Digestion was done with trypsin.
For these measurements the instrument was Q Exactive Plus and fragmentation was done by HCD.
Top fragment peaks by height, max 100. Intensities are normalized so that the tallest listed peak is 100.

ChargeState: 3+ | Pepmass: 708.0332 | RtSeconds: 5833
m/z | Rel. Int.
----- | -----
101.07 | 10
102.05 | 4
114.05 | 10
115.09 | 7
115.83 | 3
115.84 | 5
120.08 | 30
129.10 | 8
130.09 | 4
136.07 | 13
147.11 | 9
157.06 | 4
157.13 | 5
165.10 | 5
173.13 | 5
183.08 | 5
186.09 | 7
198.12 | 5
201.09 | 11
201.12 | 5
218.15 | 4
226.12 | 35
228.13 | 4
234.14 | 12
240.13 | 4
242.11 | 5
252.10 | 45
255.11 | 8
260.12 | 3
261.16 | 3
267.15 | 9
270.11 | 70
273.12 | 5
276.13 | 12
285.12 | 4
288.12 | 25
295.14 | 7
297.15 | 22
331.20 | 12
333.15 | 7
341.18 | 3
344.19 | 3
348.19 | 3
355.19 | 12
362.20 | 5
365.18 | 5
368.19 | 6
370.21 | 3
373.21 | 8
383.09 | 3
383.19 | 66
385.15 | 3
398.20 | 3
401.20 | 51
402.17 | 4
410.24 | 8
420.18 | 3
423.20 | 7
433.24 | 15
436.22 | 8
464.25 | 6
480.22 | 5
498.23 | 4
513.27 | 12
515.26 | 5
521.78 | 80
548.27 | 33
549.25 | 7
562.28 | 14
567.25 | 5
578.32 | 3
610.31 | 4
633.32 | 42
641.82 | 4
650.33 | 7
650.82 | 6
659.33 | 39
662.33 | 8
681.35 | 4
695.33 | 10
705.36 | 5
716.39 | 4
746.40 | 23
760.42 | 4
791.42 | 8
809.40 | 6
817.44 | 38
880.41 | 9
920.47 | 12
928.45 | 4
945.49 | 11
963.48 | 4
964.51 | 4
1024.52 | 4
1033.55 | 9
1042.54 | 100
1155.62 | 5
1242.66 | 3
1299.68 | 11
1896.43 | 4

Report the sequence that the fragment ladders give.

Precursor m/z 708.0332 at 3+ works out to 2121.078 Da neutral mass.

y-ion ladder, read starting at the C-terminus, from H2O plus a proton (19.018):
y1 147.11: +128.09 = K
y2 234.14: +87.03 = S
y3 362.20: +128.06 = Q
y4 433.24: +71.04 = A
y5 562.28: +129.04 = E
y6 633.32: +71.04 = A
y7 746.40: +113.08 = L/I
y8 817.44: +71.04 = A
y9 945.49: +128.05 = Q
y10 1042.54: +97.05 = P
y11 1155.62: +113.08 = L/I
y12 1242.66: +87.04 = S
y13 1299.68: +57.02 = G
Spacing between the final y ion and MH+: 822.41 = residues not identified by this step

The b series is read from the N-terminus and starts from a proton (1.007):
b1 114.05: +113.04 = A with the terminal +42.01
b2 201.09: +87.04 = S
b3 288.12: +87.03 = S
b4 401.20: +113.08 = L/I
b5 548.27: +147.07 = F
b6 695.33: +147.06 = F
b8 880.41: +185.08 = a mass that would fit A + N, or G + Q

From b 695.33, y 1299.68 and the neutral mass: 128.08 = Q

This spectrum was matched to [+42.0106]-ASSIFFQGSIPQAIAEAQSK, which has a computed mass of 2121.074 Da. Caveat: nothing in these steps tells L from I.

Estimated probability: 99%
Ions assigned: 1042.54 -> y10, 521.78 -> y10(2+), 270.11 -> b3-H2O, 383.19 -> b4-H2O, 401.20 -> b4, 633.32 -> y6, 817.44 -> y8, 226.12 -> int PQ, 548.27 -> b5, 120.08 -> imm F, 288.12 -> b3, 746.40 -> y7, 297.15 -> int PQA, 433.24 -> y4, 562.28 -> y5, 355.19 -> int GSIP, 513.27 -> y10-NH3(2+), 234.14 -> y2, 276.13 -> int FQ, 1299.68 -> y13, 201.09 -> b2, 945.49 -> y9, 114.05 -> b1, 101.07 -> imm Q, 695.33 -> b6, 880.41 -> b8, 147.11 -> y1, 267.15 -> int FF-CO, 410.24 -> int IPQA, 129.10 -> y1-H2O, 373.21 -> a4, 255.11 -> int QGS-H2O, 186.09 -> int QG, 333.15 -> int FQG, 423.20 -> int FFQ, 295.14 -> int FF, 464.25 -> y9-H2O(2+), 183.08 -> b2-H2O, 705.36 -> y14-H2O(2+), 480.22 -> int FFQG, 273.12 -> int QGS, 173.13 -> int SI-CO, 1155.62 -> y11, 362.20 -> y3, 198.12 -> int PQ-CO, 201.12 -> int SI, 610.31 -> int PQAIAE, 102.05 -> imm E, 130.09 -> y1-NH3, 420.18 -> int FQGS, 1242.66 -> y12, 261.16 -> int IF, 344.19 -> y3-H2O, 348.19 -> int SIF, 260.12 -> a3, 578.32 -> y11(2+)